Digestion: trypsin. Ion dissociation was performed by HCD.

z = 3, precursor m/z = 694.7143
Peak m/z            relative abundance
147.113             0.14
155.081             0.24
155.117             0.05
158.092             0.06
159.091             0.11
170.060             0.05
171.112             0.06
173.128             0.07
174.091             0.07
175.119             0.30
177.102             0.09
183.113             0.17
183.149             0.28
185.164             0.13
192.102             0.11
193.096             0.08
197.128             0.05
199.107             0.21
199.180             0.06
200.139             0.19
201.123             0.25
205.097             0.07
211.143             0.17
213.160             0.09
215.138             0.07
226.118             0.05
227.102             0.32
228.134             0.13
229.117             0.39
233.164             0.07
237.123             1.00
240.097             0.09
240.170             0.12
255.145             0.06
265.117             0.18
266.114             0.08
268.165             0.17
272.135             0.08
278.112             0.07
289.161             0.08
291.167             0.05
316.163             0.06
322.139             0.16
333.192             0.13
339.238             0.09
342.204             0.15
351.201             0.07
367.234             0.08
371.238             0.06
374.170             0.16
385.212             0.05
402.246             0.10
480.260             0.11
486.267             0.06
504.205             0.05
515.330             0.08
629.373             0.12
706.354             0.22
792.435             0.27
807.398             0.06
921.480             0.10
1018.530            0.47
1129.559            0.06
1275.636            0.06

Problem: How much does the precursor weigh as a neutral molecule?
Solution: 2081.121 Da, from (m/z − 1.00728) × 3.

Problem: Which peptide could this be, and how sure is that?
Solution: LDLVGPIVEQPEYNLLNR
Assignment confidence: firm

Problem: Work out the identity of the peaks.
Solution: 1018.53 = y8, 229.12 = b2, 175.12 = y1, 792.44 = y6, 201.12 = a2, 268.17 = int. GPI, 342.20 = b3, 629.37 = y5, 921.48 = y7, 402.25 = y3, 367.23 = int. LVGP, 272.14 = y2-NH3, 515.33 = y4, 289.16 = y2, 1275.64 = y10, 158.09 = y1-NH3, 1129.56 = y9-NH3
Likely also present: TYGFLTPEFWK, charge 2, m/z 694.85; its peaks: 147.11 = y1, 265.12 = b2, 322.14 = b3, 333.19 = y2, 480.26 = y3, 706.35 = y5, 807.40 = y6